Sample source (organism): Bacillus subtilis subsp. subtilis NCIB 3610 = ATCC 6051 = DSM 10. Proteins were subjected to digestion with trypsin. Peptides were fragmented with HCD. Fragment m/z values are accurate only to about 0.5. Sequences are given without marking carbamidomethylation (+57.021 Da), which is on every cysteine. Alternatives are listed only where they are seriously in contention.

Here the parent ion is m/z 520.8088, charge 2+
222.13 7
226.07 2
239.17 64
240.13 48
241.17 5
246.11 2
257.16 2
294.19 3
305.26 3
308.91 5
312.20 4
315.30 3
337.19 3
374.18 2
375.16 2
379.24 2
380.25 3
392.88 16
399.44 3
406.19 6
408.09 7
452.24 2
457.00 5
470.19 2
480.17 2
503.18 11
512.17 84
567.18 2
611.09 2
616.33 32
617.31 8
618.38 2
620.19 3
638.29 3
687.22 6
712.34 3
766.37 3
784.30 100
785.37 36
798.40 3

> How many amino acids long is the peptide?
Its length is 10 residues.

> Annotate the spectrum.
mz,ion
305.26,y3
406.19,y4
616.33,y6
784.30,y8
392.88,y8^2
257.16,b2
766.37,y8-H2O
239.17,b2-H2O
337.19,b3-NH3
408.09,b4-NH3
512.17,precursor-H2O^2
785.37,y8 13C

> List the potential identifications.
QKPAPLTSAK
Posterior probability: 99%
Next best: none found

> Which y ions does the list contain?
y3, y4, y6 and y8.

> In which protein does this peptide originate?
Probable 3-hydroxyacyl-CoA dehydrogenase (fadN, O32178), residues 72 to 81.

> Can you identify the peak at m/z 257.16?
It is b2 at m/z 257.16: the first 2 residues (QK), charge 1+.

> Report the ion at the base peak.
Ion: y8. m/z: 784.30. Corresponds to the last 8 residues (PAPLTSAK), charge 1+.